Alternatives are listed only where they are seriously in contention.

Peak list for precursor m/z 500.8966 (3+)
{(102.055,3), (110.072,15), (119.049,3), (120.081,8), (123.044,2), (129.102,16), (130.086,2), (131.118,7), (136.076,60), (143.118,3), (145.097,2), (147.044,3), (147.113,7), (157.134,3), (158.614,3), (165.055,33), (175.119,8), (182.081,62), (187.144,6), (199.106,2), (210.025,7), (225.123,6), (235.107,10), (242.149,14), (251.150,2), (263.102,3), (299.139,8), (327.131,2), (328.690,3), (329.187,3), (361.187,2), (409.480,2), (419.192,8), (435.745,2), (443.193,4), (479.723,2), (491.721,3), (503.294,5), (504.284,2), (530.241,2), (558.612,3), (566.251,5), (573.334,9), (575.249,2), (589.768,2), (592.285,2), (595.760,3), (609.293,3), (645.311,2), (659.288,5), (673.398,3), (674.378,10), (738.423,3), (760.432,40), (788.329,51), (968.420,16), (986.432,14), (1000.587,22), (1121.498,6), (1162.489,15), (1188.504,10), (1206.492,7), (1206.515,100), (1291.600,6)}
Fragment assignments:
182.081 y1+ +Y
659.288 b5+
788.329 b6+ +E
443.193 b7++ +P
986.432 b8+ +T
575.249 b9++ +Y
1206.515 b10+ +G
968.420 b8-H2O+
566.251 b9-H2O++
1188.504 b10-H2O+
199.106 internal PT
419.192 internal PTYG
102.055 imm(E)
110.072 imm(H)
136.076 imm(Y)
Proposed peptide: YRDSHEPTYGIY (confidence 99%)
Mods: none
Precursor error: -0.1 ppm
Intensity explained: 53%
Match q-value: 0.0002
Order taken from the database: Y1-H5

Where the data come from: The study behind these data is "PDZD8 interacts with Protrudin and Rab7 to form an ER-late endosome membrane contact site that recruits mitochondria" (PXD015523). The biological source of the sample is Homo sapiens. Protein digestion was performed with trypsin. The instrument in this experiment was Q Exactive Plus. Fragments with a clear isotope pattern were recalculated as singly charged ions.